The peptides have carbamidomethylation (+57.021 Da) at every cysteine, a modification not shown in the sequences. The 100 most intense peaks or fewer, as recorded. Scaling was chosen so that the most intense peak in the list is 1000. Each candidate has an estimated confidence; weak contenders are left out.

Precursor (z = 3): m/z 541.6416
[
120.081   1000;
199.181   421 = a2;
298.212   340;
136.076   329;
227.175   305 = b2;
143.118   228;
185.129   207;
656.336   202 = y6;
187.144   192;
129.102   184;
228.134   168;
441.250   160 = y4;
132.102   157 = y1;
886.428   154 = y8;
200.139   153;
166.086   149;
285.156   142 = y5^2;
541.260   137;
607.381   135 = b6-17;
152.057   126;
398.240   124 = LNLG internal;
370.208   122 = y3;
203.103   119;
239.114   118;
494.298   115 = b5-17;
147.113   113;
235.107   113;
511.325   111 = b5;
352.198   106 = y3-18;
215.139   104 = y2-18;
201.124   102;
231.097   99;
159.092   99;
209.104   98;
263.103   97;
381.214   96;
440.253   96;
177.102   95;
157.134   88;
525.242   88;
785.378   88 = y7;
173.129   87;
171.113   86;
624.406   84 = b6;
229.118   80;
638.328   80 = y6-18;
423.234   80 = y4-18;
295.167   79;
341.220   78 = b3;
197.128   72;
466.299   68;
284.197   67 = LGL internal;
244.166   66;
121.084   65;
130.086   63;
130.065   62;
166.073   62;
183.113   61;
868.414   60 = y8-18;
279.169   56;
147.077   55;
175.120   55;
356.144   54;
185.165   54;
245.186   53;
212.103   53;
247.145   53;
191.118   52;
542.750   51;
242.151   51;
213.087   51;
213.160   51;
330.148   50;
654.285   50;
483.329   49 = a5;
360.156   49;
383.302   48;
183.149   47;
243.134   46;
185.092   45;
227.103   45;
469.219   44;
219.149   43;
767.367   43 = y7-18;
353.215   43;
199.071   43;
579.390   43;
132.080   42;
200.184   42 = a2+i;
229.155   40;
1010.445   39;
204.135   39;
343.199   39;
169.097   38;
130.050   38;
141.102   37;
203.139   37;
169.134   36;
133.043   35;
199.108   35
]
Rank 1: LLNLGLITESQAHTL, confident
Mods: none
Share of listed intensity explained: 30%
Bonds covered: 11 of 14
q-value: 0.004
Neutral mass: 1621.903 Da

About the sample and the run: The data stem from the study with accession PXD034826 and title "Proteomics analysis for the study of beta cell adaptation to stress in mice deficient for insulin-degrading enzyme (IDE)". Material from Mus musculus was analysed. Experimental condition: strain: NOD; material: pancreatic islets. The sample was digested using trypsin. The mass spectrometer was timsTOF. Processing: isotope clusters collapsed and converted to charge 1; other peaks left as measured.